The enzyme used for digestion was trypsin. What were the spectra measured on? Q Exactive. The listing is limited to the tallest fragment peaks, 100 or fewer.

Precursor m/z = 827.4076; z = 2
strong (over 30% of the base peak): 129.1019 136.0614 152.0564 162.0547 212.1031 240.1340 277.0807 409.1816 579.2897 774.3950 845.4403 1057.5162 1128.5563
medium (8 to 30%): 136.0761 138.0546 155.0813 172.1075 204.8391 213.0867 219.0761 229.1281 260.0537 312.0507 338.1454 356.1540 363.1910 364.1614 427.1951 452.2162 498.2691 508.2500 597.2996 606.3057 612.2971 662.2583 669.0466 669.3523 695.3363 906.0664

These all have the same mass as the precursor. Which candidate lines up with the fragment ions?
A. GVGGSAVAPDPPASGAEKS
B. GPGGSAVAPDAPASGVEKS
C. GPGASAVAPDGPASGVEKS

Candidate B.

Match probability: 99%
Fragment assignments: 363.1910 y3, 606.3057 y6, 774.3950 y8, 845.4403 y9, 1057.5162 y11, 1128.5563 y12, 155.0813 b2, 212.1031 b3, 356.1540 b5, 427.1951 b6, 597.2996 b8, 338.1454 b5-H2O, 409.1816 b6-H2O, 508.2500 b7-H2O, 579.2897 b8-H2O, 213.0867 int. PD, 240.1340 int. APA, 452.2162 int. PDAPA